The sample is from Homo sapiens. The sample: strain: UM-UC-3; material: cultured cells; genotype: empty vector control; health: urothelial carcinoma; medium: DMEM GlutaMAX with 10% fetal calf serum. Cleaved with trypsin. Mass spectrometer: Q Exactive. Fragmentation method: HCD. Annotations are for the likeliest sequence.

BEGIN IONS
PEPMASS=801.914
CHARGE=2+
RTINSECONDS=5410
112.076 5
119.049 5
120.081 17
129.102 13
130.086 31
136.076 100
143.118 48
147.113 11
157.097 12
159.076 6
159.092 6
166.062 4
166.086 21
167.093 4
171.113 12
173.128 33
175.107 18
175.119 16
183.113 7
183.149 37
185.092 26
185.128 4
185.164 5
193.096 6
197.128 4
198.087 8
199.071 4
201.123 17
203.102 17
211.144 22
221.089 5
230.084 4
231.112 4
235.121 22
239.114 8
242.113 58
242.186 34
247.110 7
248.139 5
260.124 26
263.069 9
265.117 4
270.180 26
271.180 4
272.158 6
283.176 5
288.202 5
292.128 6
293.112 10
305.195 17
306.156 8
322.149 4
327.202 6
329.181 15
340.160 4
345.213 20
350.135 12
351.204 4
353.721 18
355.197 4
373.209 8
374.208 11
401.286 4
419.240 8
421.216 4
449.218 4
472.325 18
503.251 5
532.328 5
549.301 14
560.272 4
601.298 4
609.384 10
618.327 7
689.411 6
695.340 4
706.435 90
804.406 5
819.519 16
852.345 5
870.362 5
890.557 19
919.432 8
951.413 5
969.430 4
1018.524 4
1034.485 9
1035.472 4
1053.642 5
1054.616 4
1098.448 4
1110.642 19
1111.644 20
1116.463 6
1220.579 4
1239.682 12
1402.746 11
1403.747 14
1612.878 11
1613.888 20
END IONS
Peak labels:
129.102  y1-H2O
130.086  y1-NH3
143.118  a1
147.113  y1
159.092  immonium W
171.113  b1
242.186  a2
270.180  b2
449.218  y4
1034.485  y10
1220.579  y11
Interpretation: (+57.02)-LVIWGTDVNVAAC(+57.02)K (40%)
Observed mass: 1601.813 Da